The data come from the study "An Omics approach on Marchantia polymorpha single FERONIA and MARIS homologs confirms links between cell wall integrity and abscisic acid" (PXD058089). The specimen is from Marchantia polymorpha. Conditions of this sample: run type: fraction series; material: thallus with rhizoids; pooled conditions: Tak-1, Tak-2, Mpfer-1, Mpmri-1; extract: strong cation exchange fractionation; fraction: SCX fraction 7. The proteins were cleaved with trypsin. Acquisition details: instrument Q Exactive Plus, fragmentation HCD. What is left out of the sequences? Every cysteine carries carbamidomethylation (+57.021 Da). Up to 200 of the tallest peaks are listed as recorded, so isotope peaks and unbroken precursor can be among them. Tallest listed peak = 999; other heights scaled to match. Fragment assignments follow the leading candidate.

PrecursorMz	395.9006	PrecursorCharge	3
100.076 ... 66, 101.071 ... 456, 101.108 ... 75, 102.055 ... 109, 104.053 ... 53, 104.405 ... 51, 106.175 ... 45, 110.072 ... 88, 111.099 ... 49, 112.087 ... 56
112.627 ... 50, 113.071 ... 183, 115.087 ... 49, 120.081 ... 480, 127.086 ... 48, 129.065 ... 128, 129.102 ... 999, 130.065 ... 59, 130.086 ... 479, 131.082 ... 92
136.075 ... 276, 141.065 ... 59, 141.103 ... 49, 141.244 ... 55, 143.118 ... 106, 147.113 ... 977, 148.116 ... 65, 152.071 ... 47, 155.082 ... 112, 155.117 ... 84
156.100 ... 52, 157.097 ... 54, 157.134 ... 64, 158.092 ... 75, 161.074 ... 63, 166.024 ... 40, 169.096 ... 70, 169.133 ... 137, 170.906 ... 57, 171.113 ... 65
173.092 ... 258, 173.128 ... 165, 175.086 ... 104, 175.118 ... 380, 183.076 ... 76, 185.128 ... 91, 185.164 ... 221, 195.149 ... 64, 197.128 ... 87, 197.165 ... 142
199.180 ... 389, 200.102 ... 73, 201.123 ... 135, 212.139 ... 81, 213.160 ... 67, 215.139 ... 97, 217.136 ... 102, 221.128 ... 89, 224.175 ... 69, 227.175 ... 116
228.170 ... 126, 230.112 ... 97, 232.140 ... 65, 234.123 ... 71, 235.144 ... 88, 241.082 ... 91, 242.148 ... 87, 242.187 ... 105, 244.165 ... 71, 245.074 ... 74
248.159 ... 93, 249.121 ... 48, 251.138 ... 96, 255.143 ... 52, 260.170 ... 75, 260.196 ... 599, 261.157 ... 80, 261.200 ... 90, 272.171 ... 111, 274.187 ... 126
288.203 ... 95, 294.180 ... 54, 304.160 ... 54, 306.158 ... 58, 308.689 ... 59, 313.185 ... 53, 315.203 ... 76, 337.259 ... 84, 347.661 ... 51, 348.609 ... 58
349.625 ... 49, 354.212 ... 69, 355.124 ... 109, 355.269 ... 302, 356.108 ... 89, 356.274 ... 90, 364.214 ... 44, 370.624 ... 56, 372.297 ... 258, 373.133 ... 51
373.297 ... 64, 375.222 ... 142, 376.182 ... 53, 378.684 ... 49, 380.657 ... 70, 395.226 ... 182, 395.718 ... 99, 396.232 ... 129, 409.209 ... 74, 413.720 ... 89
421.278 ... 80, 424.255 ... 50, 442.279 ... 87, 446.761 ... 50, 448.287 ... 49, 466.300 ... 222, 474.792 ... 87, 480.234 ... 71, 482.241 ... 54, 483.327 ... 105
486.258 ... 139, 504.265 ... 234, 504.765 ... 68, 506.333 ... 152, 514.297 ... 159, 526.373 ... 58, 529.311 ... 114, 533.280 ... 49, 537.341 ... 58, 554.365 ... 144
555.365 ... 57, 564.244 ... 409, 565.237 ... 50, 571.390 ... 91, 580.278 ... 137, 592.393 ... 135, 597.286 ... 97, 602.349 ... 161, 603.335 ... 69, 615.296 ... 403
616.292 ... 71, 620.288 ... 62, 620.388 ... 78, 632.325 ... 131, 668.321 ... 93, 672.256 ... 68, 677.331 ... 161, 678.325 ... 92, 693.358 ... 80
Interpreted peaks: 101.071 Imm-Q, 101.108 a1, 102.055 Imm-E, 129.102 y1-H2O, 130.086 y1-NH3, 147.113 y1, 148.116 y1 isotope, 169.133 b3-H2O++, 224.175 b2-H2O, 242.187 b2, 260.196 y2, 261.200 y2 isotope, 313.185 internal-LQA, 337.259 b3-H2O, 355.124 internal-QED-H2O, 355.269 b3, 356.274 b3 isotope, 373.133 internal-QED, 375.222 y3, 466.300 b4-NH3, 483.327 b4, 486.258 y4-H2O, 504.265 y4, 526.373 a5, 537.341 b5-NH3, 554.365 b5, 555.365 b5 isotope, 615.296 y5-NH3, 632.325 y5
Leading candidate: KLLQAQEDIK
How sure: secure
Competing matches: none
Formula: C52H92N14O17 | Mass error: +2.9 ppm | Intensity explained: 36% | Cleavages seen: 8 of 9 | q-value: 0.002